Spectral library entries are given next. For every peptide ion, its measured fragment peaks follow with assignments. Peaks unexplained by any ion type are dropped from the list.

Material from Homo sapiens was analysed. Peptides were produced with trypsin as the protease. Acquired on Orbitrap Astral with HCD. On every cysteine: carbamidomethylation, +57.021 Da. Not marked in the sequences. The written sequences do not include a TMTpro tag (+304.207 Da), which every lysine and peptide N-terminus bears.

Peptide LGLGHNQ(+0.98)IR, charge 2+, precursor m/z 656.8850
110.07	62	imm(H)
175.12	74	y1+
288.20	100	y2+
390.30	20	a1+
418.30	28	b1+
448.77	40	b6++
475.32	22	b2+
513.29	38	b7++
514.27	20	y4-NH3+
531.28	16	y4+
645.42	29	b4+
708.35	11	y6-NH3+
725.37	15	y6+
895.47	30	y8+
Est. probability: 0.95

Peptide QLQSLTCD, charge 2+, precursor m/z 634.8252
234.09	11	int. TC-CO
244.07	7	int. TC-H2O
262.09	39	int. TC
276.06	22	y2-H2O+
294.07	74	y2+
305.21	8	intact tag
395.12	9	y3+
405.28	11	a1+
433.27	100	b1+
518.36	8	a2+
546.36	66	b2+
625.82	6	prec-H2O++
646.42	7	a3+
674.42	54	b3+
733.45	8	a4+
743.44	41	b4-H2O+
761.45	67	b4+
846.53	10	a5+
856.52	7	b5-H2O+
874.53	20	b5+
957.57	13	b6-H2O+
975.58	10	b6+
Est. probability: 0.99

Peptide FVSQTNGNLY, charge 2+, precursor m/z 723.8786
136.08	10	imm(Y)
172.07	22	int. NG
182.08	10	y1+
216.10	8	int. SQ
273.12	7	int. TNG
285.15	5	int. GNL
286.12	10	int. NGN
295.16	5	y2+
305.21	7	intact tag
452.28	54	b1+
523.36	8	a2+
551.35	100	b2+
620.37	23	b3-H2O+
638.38	24	b3+
714.87	4	prec-H2O++
748.43	6	b4-H2O+
766.44	54	b4+
849.48	13	b5-H2O+
867.49	26	b5+
981.53	14	b6+
Est. probability: 0.99

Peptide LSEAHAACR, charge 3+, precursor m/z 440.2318
110.07	100	imm(H)
112.09	5	imm(R-NH3)
158.09	6	y1-NH3+
175.12	16	y1+
181.11	9	int. AH-CO
209.10	15	int. AH
232.07	4	int. AC
280.14	4	int. AHA
305.21	12	intact tag
307.64	29	y5++
318.12	10	y2-NH3+
335.15	5	y2+
343.16	6	y6++
389.16	4	y3-NH3+
390.30	10	a1+
406.19	21	y3+
418.30	20	b1+
421.74	10	b5++
434.23	4	prec-H2O+++
451.20	6	y8++
460.19	4	y4-NH3+
477.22	70	y4+
487.32	5	b2-H2O+
492.77	4	b7++
505.33	11	b2+
597.25	4	y5-NH3+
606.38	7	a3+
614.28	23	y5+
616.36	4	b3-H2O+
634.37	43	b3+
685.32	11	y6+
705.41	31	b4+
814.36	6	y7+
883.38	4	y8-H2O+
901.39	24	y8+
Est. probability: 0.99